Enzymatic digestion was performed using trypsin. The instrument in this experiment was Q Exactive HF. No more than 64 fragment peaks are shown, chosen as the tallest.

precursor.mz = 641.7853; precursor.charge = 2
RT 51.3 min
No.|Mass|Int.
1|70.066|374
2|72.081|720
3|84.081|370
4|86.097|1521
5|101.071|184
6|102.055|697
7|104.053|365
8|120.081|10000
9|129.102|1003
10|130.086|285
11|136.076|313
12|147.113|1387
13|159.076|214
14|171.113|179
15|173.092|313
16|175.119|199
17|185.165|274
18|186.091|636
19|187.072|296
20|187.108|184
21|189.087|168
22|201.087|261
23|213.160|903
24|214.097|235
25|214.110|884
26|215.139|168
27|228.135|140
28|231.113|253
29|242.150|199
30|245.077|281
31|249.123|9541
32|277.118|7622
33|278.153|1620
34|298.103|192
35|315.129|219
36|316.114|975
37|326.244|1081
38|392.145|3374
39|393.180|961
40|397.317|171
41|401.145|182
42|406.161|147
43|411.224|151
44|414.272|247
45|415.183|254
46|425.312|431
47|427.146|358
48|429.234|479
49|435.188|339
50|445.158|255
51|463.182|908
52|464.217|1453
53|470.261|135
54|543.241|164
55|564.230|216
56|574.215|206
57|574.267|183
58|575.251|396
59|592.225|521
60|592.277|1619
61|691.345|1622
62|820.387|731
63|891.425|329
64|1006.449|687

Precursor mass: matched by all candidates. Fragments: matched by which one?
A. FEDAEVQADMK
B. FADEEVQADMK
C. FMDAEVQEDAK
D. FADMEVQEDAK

A, FEDAEVQADMK.

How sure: very high
Identified fragments: 120.081 -> Imm-F, 249.123 -> a2+, 277.118 -> b2+, 392.145 -> b3+, 691.345 -> y6+, 278.153 -> y2+, 592.277 -> y5+, 464.217 -> y4+, 147.113 -> y1+, 129.102 -> y1-H2O+, 316.114 -> int(EDA), 393.180 -> y3+, 463.182 -> b4+, 820.387 -> y7+, 72.081 -> Imm-V, 102.055 -> Imm-E, 1006.449 -> y9+, 592.225 -> b5+, 575.251 -> y5-NH3+, 84.081 -> Imm-K-NH3, 104.053 -> Imm-M, 435.188 -> a4+, 891.425 -> y8+, 173.092 -> int(AE-CO), 187.072 -> int(DA), 130.086 -> y1-NH3+, 245.077 -> int(ED), 201.087 -> int(AE), 445.158 -> int(EDAE), 415.183 -> int(DAEV), 315.129 -> int(QAD), 564.230 -> a5+, 159.076 -> int(DA-CO), 574.215 -> b5-H2O+, 298.103 -> int(EDA-H2O), 101.071 -> Imm-Q, 574.267 -> y5-H2O+, 228.135 -> int(VQ)